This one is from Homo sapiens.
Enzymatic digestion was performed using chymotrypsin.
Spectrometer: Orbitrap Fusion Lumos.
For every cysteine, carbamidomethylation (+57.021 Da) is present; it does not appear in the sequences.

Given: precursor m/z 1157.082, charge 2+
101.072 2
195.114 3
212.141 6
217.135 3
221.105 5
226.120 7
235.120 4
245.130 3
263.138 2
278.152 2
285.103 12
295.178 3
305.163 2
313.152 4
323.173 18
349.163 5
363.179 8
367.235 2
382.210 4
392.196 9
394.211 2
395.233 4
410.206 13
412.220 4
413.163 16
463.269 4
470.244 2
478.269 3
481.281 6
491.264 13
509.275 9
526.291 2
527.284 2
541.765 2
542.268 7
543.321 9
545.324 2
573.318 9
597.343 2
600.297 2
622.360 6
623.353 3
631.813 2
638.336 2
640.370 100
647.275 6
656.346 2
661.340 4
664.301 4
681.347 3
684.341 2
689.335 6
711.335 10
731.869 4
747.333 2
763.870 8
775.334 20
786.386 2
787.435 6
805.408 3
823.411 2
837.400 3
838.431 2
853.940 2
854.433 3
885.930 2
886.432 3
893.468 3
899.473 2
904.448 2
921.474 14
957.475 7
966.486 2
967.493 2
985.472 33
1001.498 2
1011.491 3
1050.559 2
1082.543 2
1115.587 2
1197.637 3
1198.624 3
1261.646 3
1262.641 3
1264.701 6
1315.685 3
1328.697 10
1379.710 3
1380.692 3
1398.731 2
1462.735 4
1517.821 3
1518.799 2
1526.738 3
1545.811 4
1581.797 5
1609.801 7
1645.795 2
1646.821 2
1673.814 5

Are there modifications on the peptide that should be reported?
Yes (oxidation on M1 and oxidation on M13).

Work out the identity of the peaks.
543.32 y5 | 640.37 y6 +P | 787.44 y7 +F | 1328.70 y12 | 285.10 b2 +M[Oxidation]H | 413.16 b3 +Q | 647.28 b5 +PH | 775.33 b6 +Q | 985.47 b8 +PL | 1526.74 b13 | 763.87 b13(2+) | 1673.81 b14 +F | 837.40 b14(2+) | 885.93 b15(2+) +P | 526.29 y5-NH3 | 622.36 y6-H2O | 1264.70 y12-CH4SO | 893.47 y16-H2O(2+) | 221.11 b2-CH4SO | 349.16 b3-CH4SO | 711.34 b6-CH4SO | 921.47 b8-CH4SO | 1115.59 b10-CH4SO | 631.81 b11-H2O(2+) | 1315.69 b12-CH4SO | 681.35 b12-H2O(2+) | 1462.74 b13-CH4SO | 1609.80 b14-CH4SO | 747.33 a6 | 957.48 a8 | 1645.80 a14 | 195.11 PP internal | 217.14 FP-CO internal | 226.12 QP internal | 235.12 PH internal | 245.13 FP internal | 313.15 PQS internal | 323.17 PPQ internal | 363.18 HQP internal | 395.23 PPTV internal | 410.21 PPQS internal | 412.22 PQSV internal | 470.24 FPPQ internal | 509.28 PPQSV internal | 542.27 PPTVM[Oxidation] internal | 573.32 PHQPL internal | 689.34 PPTVM[Oxidation]F internal | 101.07 imm. Q | 623.35 y6-H2O M+1 | 886.43 b15(2+) M+1 | 1646.82 a14 M+1

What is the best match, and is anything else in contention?
M[Oxidation]HQPHQPLPPTVM[Oxidation]FPPQSVL (0.99)

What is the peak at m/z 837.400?
The ion at m/z 837.400 is b14(2+), corresponding to the first 14 residues (MHQPHQPLPPTVMF), charge 2+.

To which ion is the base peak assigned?
The signal at m/z 640.370 corresponds to y6, namely the last 6 residues (PPQSVL), charge 1+.

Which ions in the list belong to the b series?
b2, b3, b5, b6, b8, b13, b14 and b15.

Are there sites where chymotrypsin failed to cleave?
None.